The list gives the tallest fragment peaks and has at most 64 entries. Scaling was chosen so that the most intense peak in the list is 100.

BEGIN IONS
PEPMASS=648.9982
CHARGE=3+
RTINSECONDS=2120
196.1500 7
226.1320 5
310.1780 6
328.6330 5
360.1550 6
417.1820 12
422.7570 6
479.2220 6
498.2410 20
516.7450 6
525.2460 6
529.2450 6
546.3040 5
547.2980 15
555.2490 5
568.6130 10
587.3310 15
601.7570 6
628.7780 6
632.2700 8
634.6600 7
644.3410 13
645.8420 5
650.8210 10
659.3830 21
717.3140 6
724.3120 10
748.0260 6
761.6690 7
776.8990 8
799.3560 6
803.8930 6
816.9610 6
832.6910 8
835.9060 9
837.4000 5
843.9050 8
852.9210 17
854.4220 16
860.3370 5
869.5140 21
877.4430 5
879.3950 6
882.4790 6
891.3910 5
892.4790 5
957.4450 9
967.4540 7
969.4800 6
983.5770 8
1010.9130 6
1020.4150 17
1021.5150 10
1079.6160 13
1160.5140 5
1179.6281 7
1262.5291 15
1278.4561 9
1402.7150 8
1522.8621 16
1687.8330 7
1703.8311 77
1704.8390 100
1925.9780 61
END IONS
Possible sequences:
1) QLPGFDVDNDGKITVNGR (prob. 0.90)
Calculated mass: 1943.9701 Da
Precursor error: +1.4 ppm
Intensity explained: 35%
Measured neutral mass: 1943.973 Da
Residues whose order the peaks leave open: Q1-L2, G4-F5, V7-D10, G11-K12, T14-R18
Peaks accounted for: y8++ (422.7570); y5 (546.3040); y12++ (644.3410); y6 (659.3830); y15++ (803.8930); y16-NH3++ (843.9050); b8-H2O (854.4220); b17-NH3++ (877.4430); y13 (1402.7150); y16 (1703.8311); y16 iso1 (1704.8390)

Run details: Sampled organism(s): Flavobacterium johnsoniae. For digestion, trypsin was used. MS used: timsTOF Pro.